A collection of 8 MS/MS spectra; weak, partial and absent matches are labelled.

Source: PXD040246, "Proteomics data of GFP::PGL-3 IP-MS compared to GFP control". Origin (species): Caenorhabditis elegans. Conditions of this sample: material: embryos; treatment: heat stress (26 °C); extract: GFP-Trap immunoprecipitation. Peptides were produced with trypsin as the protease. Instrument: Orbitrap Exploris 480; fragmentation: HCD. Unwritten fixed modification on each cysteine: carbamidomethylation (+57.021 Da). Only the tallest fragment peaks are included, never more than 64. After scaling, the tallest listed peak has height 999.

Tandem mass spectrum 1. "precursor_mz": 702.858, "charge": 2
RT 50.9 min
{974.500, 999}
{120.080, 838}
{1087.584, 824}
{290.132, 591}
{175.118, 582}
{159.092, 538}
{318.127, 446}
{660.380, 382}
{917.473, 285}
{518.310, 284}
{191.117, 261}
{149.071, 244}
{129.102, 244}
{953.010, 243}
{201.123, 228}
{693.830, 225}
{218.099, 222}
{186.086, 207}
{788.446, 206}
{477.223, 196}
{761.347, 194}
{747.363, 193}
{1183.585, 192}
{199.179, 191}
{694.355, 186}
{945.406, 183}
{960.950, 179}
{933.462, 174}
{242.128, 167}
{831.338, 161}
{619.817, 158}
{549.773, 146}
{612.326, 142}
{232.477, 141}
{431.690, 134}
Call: WMLGEQAAPVFR - 0.99
Monoisotopic mass: 1403.7020 Da | Protein match: Coronin-7 (pod-1, K8ESK9)
Annotated peaks: F immonium at 120.080, W immonium at 159.092, y1 at 175.118, a2 at 290.132, b2 at 318.127, y4 at 518.310, y6 at 660.380, y7 at 788.446, y8 at 917.473, y9 at 974.500, y10 at 1087.584

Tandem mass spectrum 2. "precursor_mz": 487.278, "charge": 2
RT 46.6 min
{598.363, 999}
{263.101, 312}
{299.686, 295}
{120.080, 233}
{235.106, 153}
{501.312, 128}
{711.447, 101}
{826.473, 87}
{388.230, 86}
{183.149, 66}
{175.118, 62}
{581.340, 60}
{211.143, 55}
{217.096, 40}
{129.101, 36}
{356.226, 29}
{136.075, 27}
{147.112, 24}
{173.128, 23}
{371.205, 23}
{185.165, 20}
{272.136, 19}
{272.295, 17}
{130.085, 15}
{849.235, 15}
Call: FDIPLVNR - 0.99
Monoisotopic mass: 972.5393 Da | Protein match: Myosin motor domain-containing protein (hum-4, Q20456)
Annotated peaks: F immonium at 120.080, y1 at 175.118, internal-IP-CO at 183.149, internal-IP at 211.143, a2 at 235.106, b2 at 263.101, y2-NH3 at 272.136, y5(2+) at 299.686, y6(2+) at 356.226, y3-NH3 at 371.205, y3 at 388.230, y4 at 501.312, y5-NH3 at 581.340, y5 at 598.363, y6 at 711.447, y7 at 826.473

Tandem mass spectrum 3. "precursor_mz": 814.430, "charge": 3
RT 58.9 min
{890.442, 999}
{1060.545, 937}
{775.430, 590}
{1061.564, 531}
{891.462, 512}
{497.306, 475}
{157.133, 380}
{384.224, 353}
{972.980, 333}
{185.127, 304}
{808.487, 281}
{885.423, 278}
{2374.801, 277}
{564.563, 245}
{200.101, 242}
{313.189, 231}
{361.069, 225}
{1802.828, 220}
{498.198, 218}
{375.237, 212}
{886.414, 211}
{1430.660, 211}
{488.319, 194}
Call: ALAQLPTIICDNAGLDSAELVTR - 0.90
Monoisotopic mass: 2440.2632 Da | Protein match: T-complex protein 1 subunit beta (cct-2, P47207)
Annotated peaks: a2 at 157.133, b2 at 185.127, internal-AQ at 200.101, y3 at 375.237, b4 at 384.224, y4 at 488.319, b5 at 497.306, y7 at 775.430, b8 at 808.487, y8 at 890.442, y18(2+) at 972.980, y10 at 1060.545

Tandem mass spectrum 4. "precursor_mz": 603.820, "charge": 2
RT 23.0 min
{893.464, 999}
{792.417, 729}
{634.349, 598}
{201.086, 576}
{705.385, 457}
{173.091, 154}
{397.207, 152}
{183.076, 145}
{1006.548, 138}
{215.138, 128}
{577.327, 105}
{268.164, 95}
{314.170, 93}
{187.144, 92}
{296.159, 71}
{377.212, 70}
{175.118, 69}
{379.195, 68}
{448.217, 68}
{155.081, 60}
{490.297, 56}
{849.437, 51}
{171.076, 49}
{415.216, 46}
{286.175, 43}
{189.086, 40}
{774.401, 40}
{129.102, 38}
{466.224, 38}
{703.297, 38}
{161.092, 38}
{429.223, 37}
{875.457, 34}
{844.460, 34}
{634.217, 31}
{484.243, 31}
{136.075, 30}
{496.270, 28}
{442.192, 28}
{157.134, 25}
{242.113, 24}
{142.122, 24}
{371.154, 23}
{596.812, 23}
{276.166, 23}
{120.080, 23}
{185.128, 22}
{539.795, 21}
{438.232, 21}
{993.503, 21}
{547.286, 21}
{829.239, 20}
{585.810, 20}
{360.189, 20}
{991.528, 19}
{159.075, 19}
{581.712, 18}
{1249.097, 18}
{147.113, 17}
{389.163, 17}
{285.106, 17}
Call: EAITSAGSITTR - 0.99
Monoisotopic mass: 1205.6252 Da | Protein match: Winged helix-turn-helix domain-containing protein (CELE_H14E04.2, H2L0A6)
Annotated peaks: internal-AI-CO at 157.134, internal-SA at 159.075, internal-TS-CO at 161.092, internal-TS-H2O at 171.076, a2 at 173.091, y1 at 175.118, b2-H2O at 183.076, internal-AI at 185.128, internal-IT-CO at 187.144, internal-TS at 189.086, b2 at 201.086, internal-IT at 215.138, y2 at 276.166, a3 at 286.175, b3-H2O at 296.159, b3 at 314.170, y3-NH3 at 360.189, y3 at 377.212, b4-H2O at 397.207, b4 at 415.216, y9-H2O(2+) at 438.232, y4 at 490.297, y5 at 577.327, y6 at 634.349, y7 at 705.385, y8-H2O at 774.401, y8 at 792.417, y9-H2O at 875.457, y9 at 893.464, y10 at 1006.548

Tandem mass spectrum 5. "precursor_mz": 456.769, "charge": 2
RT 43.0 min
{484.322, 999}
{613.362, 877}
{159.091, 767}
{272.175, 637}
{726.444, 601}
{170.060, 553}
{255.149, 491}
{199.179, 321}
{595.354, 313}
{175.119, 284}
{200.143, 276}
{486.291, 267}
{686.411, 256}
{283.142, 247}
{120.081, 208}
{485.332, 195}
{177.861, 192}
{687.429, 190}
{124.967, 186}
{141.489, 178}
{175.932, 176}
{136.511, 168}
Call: WLEPVLR - 0.50; else WLEPVIR - 0.50
Annotated peaks (top candidate): W immonium at 159.091, y1 at 175.119, a2 at 272.175, y4 at 484.322, y5-H2O at 595.354, y5 at 613.362, y6 at 726.444

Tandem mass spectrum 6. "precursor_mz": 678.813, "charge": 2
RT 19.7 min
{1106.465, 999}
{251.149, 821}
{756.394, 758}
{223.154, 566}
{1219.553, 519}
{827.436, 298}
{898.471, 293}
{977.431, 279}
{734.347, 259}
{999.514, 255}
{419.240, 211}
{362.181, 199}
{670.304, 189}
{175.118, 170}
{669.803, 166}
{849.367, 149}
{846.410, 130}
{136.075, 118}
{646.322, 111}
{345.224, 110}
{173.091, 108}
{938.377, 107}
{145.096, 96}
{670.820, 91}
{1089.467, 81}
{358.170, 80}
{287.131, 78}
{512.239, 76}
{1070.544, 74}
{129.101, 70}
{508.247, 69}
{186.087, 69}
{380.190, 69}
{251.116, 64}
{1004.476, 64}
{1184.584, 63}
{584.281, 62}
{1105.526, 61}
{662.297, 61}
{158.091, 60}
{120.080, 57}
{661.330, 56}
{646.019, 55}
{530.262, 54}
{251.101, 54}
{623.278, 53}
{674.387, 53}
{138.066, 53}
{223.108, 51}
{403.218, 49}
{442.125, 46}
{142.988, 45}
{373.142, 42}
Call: HLEQDGEEPFR - 0.99
Monoisotopic mass: 1355.6106 Da | Protein match: TPR_REGION domain-containing protein (ttc-37, Q9BKR2)
Annotated peaks: F immonium at 120.080, y1-NH3 at 158.091, y1 at 175.118, a2 at 223.154, b2 at 251.149, b3-H2O at 362.181, b3 at 380.190, y3 at 419.240, b4 at 508.247, y4-H2O at 530.262, b5 at 623.278, precursor-H2O(2+) at 669.803, precursor-NH3(2+) at 670.304, y6 at 734.347, y7 at 849.367, b8 at 938.377, y8 at 977.431, y9 at 1106.465, y10 at 1219.553

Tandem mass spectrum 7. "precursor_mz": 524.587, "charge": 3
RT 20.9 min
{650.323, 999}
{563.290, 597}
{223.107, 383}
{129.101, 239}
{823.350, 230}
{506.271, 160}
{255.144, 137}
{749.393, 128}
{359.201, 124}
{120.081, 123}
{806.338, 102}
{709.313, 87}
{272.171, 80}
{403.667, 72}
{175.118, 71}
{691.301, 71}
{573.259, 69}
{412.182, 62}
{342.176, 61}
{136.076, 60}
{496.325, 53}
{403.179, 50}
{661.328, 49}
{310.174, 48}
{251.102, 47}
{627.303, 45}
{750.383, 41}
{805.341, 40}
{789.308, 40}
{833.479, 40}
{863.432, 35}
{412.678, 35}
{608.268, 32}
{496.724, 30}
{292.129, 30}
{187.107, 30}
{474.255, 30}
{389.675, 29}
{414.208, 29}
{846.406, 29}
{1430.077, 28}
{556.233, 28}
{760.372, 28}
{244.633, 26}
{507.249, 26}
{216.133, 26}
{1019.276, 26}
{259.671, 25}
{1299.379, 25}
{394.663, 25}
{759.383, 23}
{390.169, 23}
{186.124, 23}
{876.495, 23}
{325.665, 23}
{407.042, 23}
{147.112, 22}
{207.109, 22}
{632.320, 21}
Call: SYKDNTNVSGFSPR - 0.99
Monoisotopic mass: 1570.7376 Da | Protein match: Structural maintenance of chromosomes protein 3 (smc-3, B2FDA8)
Annotated peaks: F immonium at 120.081, Y immonium at 136.076, y1 at 175.118, internal-VS at 187.107, a2 at 223.107, y4-H2O(2+) at 244.633, b2 at 251.102, y2-NH3 at 255.144, y2 at 272.171, internal-SGF at 292.129, y6(2+) at 325.665, y3-NH3 at 342.176, y3 at 359.201, b7-H2O(2+) at 403.179, b7-NH3(2+) at 403.667, b7(2+) at 412.182, b9-NH3(2+) at 496.724, y4 at 506.271, y5 at 563.290, b5 at 608.268, y6-H2O at 632.320, y6 at 650.323, y12(2+) at 661.328, b6-H2O at 691.301, b6 at 709.313, y7 at 749.393, b7-H2O at 805.341, b7-NH3 at 806.338, b7 at 823.350, y8-NH3 at 846.406, y8 at 863.432

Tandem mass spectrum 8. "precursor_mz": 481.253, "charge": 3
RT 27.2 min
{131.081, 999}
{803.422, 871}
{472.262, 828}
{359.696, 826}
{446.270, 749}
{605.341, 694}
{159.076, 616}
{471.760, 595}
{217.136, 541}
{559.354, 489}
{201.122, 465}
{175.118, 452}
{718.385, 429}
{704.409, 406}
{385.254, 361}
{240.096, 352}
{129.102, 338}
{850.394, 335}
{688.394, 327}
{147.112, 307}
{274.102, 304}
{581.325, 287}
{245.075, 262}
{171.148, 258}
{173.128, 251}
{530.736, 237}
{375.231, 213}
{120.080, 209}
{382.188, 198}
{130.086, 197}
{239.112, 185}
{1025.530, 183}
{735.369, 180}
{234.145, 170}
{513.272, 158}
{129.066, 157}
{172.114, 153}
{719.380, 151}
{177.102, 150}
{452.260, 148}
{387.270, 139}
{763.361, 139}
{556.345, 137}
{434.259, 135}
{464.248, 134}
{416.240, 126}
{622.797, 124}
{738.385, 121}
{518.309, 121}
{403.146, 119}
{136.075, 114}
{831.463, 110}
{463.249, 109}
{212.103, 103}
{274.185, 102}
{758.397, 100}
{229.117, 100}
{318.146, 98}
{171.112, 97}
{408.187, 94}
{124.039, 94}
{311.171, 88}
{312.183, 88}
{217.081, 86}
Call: LGM[+15.9949]VSSLDTHPIR - 0.90
Monoisotopic mass: 1440.7395 Da | Protein match: Cilia- and flagella-associated protein 157 (CELE_Y45G5AM.7, Q95XJ5)
Annotated peaks: b2 at 171.112, y1 at 175.118, y5(2+) at 312.183, b3 at 318.146, y3 at 385.254, y9(2+) at 513.272, y6 at 738.385, y9 at 1025.530